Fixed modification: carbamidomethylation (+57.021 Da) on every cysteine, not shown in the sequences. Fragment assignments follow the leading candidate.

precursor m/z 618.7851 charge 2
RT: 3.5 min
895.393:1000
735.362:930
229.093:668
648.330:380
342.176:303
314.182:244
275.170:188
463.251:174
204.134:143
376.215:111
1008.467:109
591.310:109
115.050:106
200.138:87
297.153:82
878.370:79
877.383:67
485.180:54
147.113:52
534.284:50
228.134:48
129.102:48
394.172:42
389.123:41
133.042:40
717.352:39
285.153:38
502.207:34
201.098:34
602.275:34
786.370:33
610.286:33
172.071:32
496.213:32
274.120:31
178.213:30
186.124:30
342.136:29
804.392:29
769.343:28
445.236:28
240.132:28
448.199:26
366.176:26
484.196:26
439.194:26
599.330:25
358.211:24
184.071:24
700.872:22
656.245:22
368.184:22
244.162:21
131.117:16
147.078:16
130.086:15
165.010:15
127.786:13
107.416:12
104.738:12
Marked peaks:
147.113 → y1
204.134 → y2
275.170 → y3
376.215 → y4
463.251 → y5
534.284 → y6
591.310 → y7
648.330 → y8
735.362 → y9
368.184 → y9++
895.393 → y10
448.199 → y10++
1008.467 → y11
115.050 → b2
229.093 → b3
342.176 → b4
502.207 → b5
129.102 → y1-H2O
130.086 → y1-NH3
186.124 → y2-H2O
358.211 → y4-H2O
445.236 → y5-H2O
717.352 → y9-H2O
877.383 → y10-H2O
878.370 → y10-NH3
439.194 → y10-H2O++
484.196 → b5-H2O
485.180 → b5-NH3
201.098 → a3
314.182 → a4
172.071 → GN internal
200.138 → NL-CO internal
228.134 → NL internal
274.120 → LC internal
285.153 → GNL internal
133.042 → immonium C(cam)
Peptide: GGNLCSGGASTAGK, secure
Mods: only the fixed ones; Precursor error: -0.6 ppm; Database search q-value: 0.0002; Observed mass: 1235.556 Da

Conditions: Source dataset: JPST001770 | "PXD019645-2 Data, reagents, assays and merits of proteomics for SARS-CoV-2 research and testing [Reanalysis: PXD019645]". Proteins were proteolysed with trypsin. MS/MS acquired on Orbitrap Fusion Lumos.